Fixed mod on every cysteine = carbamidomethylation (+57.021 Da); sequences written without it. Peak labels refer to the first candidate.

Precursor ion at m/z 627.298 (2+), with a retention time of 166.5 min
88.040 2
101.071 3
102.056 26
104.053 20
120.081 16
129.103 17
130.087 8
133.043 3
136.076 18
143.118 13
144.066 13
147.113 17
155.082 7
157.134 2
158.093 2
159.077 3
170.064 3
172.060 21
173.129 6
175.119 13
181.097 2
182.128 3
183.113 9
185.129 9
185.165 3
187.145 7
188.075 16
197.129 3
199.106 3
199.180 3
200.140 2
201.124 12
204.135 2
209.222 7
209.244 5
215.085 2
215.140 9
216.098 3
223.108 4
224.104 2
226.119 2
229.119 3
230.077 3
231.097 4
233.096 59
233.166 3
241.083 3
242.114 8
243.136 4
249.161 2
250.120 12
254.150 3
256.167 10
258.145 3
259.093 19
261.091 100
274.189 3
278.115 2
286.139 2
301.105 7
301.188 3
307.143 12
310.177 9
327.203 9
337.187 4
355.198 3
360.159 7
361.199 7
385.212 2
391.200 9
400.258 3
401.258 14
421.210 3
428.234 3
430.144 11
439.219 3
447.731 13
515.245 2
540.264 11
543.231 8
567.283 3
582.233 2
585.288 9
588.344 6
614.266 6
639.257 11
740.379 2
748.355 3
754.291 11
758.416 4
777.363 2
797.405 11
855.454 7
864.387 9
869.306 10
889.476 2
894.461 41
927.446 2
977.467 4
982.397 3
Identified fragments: {"147.11": "y1 +K", "310.18": "y2 +Y", "439.22": "y3 +E", "540.26": "y4 +T", "740.38": "y6 +SI", "797.41": "y7 +G", "894.46": "y8 +P", "447.73": "y8++", "261.09": "b2 +ME", "360.16": "b3 +V", "129.10": "y1-H2O", "130.09": "y1-NH3", "421.21": "y3-H2O", "233.10": "a2", "224.10": "internal-PGS-H2O", "242.11": "internal-PGS", "254.15": "internal-VPG", "258.15": "internal-GSI", "355.20": "internal-PGSI", "585.29": "internal-PGSITE", "102.06": "imm. E", "104.05": "imm. M", "136.08": "imm. Y"}
ID: MEVPGSITEYK (fairly confident, 90%)
Chemical formula: C55H88N12O19S
Cleavages seen: 8 of 10
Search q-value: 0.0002
Protein's organism: Felis catus

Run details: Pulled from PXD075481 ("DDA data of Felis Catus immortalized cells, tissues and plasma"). The sample analysed here came from Felis catus. Sample details: material: brain tissue; health: healthy. Digest: trypsin. MS2 spectra: HCD, acquired on Q Exactive HF.